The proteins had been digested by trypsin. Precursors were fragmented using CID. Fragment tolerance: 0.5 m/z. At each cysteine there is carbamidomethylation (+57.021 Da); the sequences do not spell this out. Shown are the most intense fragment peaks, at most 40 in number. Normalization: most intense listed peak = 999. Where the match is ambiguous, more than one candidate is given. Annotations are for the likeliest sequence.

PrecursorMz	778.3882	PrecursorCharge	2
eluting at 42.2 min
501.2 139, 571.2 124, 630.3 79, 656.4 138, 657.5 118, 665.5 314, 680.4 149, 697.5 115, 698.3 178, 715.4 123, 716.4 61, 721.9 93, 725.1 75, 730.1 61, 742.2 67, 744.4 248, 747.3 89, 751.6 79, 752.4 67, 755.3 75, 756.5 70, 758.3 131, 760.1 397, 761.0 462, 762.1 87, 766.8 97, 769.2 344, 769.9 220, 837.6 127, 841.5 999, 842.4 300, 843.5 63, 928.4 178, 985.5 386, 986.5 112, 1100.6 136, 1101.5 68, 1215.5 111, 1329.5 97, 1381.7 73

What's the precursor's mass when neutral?
1554.762 Da, where the mass equals 2 times (m/z − 1.00728).

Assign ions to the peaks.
[(841.5, "y7"), (985.5, "y9"), (769.2, "precursor-H2O++"), (665.5, "y12++"), (842.4, "y7 M+1"), (744.4, "y6"), (698.3, "b7-NH3"), (928.4, "y8"), (501.2, "y4"), (656.4, "y12-H2O++"), (1100.6, "y10"), (571.2, "b5"), (715.4, "b7"), (986.5, "y9 M+1"), (1215.5, "y11"), (1329.5, "y12"), (721.9, "y13++"), (630.3, "y5"), (1381.7, "b13"), (1101.5, "y10 M+1"), (716.4, "b7 M+1")]

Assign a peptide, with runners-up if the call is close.
LLNDDGSPNENVIR - 99%

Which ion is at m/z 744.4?
m/z 744.4 = y6; the last 6 residues (NENVIR), charge 1+.

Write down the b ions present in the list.
b5, b7 and b13.

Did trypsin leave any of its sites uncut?
Missed sites: 0.

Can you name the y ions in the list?
y4, y5, y6, y7, y8, y9, y10, y11, y12 and y13.